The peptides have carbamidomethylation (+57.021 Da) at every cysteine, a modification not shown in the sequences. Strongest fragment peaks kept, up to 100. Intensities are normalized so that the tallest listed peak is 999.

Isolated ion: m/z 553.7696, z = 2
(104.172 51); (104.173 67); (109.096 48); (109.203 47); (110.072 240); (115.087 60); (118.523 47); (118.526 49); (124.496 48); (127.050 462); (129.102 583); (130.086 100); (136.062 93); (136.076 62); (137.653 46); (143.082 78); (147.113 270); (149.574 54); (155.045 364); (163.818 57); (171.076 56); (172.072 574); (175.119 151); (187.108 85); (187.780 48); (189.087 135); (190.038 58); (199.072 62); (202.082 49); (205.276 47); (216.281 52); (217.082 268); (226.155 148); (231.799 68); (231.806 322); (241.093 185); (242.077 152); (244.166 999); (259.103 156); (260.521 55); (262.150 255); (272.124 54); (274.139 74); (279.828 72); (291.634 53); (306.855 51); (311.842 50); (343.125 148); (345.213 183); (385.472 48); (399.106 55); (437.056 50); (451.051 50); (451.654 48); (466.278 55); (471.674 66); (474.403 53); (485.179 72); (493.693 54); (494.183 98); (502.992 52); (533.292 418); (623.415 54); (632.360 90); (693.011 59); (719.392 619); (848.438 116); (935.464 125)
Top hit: GNSESVSTTPK - 99%
Molecular formula: C44H75N13O20
Monoisotopic mass: 1105.5251 Da
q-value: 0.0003
Source protein: Nuclear valosin-containing protein-like (Nvl, Q9DBY8)
Location: 129-139
Protein's organism: Mus musculus
Observed mass: 1105.525 Da
Peak identities: 129.10 (y1-H2O), 130.09 (y1-NH3), 147.11 (y1), 155.05 (b2-NH3), 171.08 (ST-H2O internal), 172.07 (b2), 187.11 (SV internal), 189.09 (ST internal), 199.07 (SE-H2O internal), 202.08 (NS internal), 217.08 (SE internal), 226.16 (y2-H2O), 241.09 (b3-H2O), 242.08 (b3-NH3), 244.17 (y2), 259.10 (b3), 274.14 (SVS internal), 345.21 (y3), 533.29 (y5), 632.36 (y6), 719.39 (y7), 848.44 (y8), 935.46 (y9)

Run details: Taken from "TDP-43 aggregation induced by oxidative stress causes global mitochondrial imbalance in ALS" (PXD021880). Sample species: Mus musculus. The proteins had been digested by trypsin. Spectrometer: Q Exactive HF. Charge deconvolution was applied to those fragments whose charge was readable.